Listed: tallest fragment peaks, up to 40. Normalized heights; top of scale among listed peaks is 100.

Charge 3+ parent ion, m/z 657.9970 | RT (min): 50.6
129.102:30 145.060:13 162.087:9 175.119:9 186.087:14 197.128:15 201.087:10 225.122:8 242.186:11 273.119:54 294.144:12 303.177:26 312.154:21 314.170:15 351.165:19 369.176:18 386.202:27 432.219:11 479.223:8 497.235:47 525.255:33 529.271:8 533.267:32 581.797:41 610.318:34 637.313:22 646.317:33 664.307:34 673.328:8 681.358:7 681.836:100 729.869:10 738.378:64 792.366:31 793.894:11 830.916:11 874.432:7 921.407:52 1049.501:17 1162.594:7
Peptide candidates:
1. [-17.0265]-QLSGQLAELKEQMTEQR, 0.99
Modifications: cyclisation to pyroglutamate on the N-terminus; Elemental formula: C82H138N24O30S; Theoretical neutral mass: 1970.9731 Da; Precursor error: -2.0 ppm; Share of listed intensity explained: 95%; Bond coverage: 15 of 16; Taxon: Homo sapiens; Observed mass: 1970.969 Da; Order taken from the database: Q1-L2
Fragment assignments:
  145.06 internal SG
  175.12 y1
  186.09 internal GQ
  197.13 a2
  201.09 internal AE
  225.12 b2
  242.19 internal LK
  273.12 internal SGQ
  294.14 b3-H2O
  303.18 y2
  312.15 b3
  314.17 internal LAE
  351.17 b4-H2O
  369.18 b4
  386.20 internal KEQ
  432.22 y3
  479.22 b5-H2O
  497.24 b5
  525.26 y8 2+
  533.27 y4
  581.80 y9 2+
  610.32 b6
  637.31 y10-H2O 2+
  646.32 y10 2+
  664.31 y5
  673.33 y11-NH3 2+
  681.36 b7
  681.84 y11 2+
  729.87 y12-NH3 2+
  738.38 y12 2+
  792.37 y6
  793.89 y13-NH3 2+
  830.92 y14 2+
  874.43 y15 2+
  921.41 y7
  1049.50 y8
  1162.59 y9

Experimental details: Species: Homo sapiens. Enzyme: trypsin. Fragmentation technique: HCD.